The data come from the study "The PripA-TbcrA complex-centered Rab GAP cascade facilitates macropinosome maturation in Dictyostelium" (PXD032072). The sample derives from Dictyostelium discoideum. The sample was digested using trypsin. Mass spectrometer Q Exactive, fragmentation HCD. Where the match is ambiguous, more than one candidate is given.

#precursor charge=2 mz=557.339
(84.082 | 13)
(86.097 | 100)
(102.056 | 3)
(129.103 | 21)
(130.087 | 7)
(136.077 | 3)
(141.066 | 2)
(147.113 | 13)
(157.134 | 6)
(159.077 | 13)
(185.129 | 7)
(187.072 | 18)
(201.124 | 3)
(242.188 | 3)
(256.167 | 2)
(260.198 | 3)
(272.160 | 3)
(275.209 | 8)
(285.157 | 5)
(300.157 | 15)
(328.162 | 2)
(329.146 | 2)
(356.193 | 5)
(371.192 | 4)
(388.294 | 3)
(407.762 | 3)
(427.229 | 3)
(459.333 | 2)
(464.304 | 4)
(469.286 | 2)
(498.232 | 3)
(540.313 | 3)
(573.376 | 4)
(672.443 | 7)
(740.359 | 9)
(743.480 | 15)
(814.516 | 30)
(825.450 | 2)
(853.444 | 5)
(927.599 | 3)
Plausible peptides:
1) DAIAAVNALKK [near certain]
Mods: none
Calculated mass: 1112.6554 Da
Cleavages seen: 9 of 10
Species: Dictyostelium discoideum
Observed mass: 1112.663 Da
Stretches of unproven order: D1-A2
Fragment assignments: immonium K-NH3 (84.082) | immonium L/I (86.097) | y1-H2O+ (129.103) | y1-NH3+ (130.087) | y1+ (147.113) | internal AI-CO (157.134) | a2+ (159.077) | internal AI (185.129) | b2+ (187.072) | internal LK (242.188) | internal AIA (256.167) | a3+ (272.160) | y2+ (275.209) | internal AVN (285.157) | b3+ (300.157) | internal AAVN (356.193) | b4+ (371.192) | y3+ (388.294) | y8++ (407.762) | y4+ (459.333) | y9++ (464.304) | y5+ (573.376) | y6+ (672.443) | y7+ (743.480) | y8+ (814.516) | y9+ (927.599)